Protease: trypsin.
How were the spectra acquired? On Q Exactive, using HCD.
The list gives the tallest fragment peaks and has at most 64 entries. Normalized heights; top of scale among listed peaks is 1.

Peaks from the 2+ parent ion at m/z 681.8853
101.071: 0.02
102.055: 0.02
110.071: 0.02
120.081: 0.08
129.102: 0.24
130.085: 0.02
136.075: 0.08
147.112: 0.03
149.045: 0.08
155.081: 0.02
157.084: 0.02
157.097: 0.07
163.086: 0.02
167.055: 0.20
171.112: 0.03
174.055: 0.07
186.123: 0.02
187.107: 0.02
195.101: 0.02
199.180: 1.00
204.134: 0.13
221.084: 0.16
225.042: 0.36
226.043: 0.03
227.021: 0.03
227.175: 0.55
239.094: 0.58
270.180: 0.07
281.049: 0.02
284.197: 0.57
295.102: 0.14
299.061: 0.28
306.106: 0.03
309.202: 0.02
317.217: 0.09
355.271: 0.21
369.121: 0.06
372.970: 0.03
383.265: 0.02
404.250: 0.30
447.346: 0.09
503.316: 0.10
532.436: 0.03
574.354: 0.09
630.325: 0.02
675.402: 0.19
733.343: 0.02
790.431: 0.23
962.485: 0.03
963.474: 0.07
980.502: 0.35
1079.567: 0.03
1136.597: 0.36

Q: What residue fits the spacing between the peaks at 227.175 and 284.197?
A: That is a gap of 57.022, so it matches glycine (G) (residue mass 57.021).

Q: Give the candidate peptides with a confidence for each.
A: ILGVW(kyn)DTAVSLGK
ID confidence: probable, 90%

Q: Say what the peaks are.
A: y1-H2O+ 129.102 | y1-NH3+ 130.085 | y1+ 147.112 | int(GV) 157.097 | int(LG) 171.112 | y2-H2O+ 186.123 | y2-NH3+ 187.107 | a2+ 199.180 | y2+ 204.134 | b2+ 227.175 | int(LGV) 270.180 | b3+ 284.197 | int(W(kyn)D) 306.106 | y3+ 317.217 | a4+ 355.271 | b4+ 383.265 | y4+ 404.250 | y5+ 503.316 | y6+ 574.354 | y7+ 675.402 | y8+ 790.431 | y9-H2O+ 962.485 | y9-NH3+ 963.474 | y9+ 980.502 | y10+ 1079.567 | y11+ 1136.597

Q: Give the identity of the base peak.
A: m/z 199.180, ion a2+, the first 2 residues (IL), charge 1+, minus CO.